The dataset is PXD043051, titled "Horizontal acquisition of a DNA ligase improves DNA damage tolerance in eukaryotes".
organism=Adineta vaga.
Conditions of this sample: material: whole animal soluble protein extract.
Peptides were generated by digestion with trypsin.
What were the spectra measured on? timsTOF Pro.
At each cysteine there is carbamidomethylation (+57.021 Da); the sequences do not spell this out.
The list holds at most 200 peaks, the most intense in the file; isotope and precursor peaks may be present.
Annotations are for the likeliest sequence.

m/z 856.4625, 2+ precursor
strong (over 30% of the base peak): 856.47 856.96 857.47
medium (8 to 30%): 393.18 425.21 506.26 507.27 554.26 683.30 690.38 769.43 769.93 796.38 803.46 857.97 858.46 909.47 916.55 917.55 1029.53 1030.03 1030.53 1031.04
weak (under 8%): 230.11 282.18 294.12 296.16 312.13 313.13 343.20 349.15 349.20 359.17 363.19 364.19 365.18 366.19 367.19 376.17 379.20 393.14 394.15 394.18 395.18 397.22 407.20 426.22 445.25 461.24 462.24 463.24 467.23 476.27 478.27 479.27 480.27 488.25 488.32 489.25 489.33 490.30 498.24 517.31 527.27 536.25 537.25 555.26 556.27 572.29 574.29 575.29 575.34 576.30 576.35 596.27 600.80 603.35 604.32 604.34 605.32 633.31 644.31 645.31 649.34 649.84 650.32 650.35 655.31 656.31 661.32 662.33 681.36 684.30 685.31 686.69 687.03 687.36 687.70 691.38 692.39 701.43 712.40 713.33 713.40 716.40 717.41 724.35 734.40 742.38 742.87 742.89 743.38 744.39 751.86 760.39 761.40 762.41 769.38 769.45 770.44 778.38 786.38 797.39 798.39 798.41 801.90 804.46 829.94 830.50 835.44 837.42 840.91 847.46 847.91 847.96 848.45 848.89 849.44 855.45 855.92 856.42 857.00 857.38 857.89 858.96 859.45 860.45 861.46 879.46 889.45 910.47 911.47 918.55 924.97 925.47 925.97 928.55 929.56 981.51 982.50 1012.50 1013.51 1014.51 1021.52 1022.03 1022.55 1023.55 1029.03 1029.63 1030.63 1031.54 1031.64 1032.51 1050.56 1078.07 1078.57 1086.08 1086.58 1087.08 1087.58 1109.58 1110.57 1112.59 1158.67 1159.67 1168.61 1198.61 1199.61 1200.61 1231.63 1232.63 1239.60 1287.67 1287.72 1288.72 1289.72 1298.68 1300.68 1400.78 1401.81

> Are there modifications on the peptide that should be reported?
None.

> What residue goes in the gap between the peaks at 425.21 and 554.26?
It works out to 129.05, which fits glutamate (E) (residue mass 129.04).

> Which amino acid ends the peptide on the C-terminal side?
R, that is, arginine.

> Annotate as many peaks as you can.
294.12 is b3-H2O; 312.13 is b3; 313.13 is b3 isotope; 397.22 is a4; 407.20 is b4-H2O; 425.21 is b4; 426.22 is b4 isotope; 467.23 is int SHLE; 488.32 is y4; 536.25 is b5-H2O; 554.26 is b5; 555.26 is b5 isotope; 603.35 is y5; 683.30 is b6; 684.30 is b6 isotope; 685.31 is b6 2nd isotope; 690.38 is y6; 691.38 is y6 isotope; 692.39 is y6 2nd isotope; 769.43 is y13++; 769.93 is y13++ isotope; 770.44 is y13++ 2nd isotope; 778.38 is b7-H2O; 796.38 is b7; 797.39 is b7 isotope; 798.39 is b7 2nd isotope; 803.46 is y7; 804.46 is y7 isotope; 847.46 is parent-H2O++; 847.96 is parent-H2O++ isotope; 856.47 is parent++; 856.96 is parent++ isotope; 857.47 is parent++ 2nd isotope; 857.97 is parent++ 3rd isotope; 909.47 is b8; 910.47 is b8 isotope; 911.47 is b8 2nd isotope; 916.55 is y8; 917.55 is y8 isotope; 918.55 is y8 2nd isotope; 1022.55 is b9; 1029.63 is y9; 1030.63 is y9 isotope; 1031.64 is y9 2nd isotope; 1109.58 is b10; 1158.67 is y10; 1159.67 is y10 isotope; 1287.72 is y11; 1288.72 is y11 isotope; 1289.72 is y11 2nd isotope

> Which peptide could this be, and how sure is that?
SSHLEEILISDLISR
Est. probability: 99%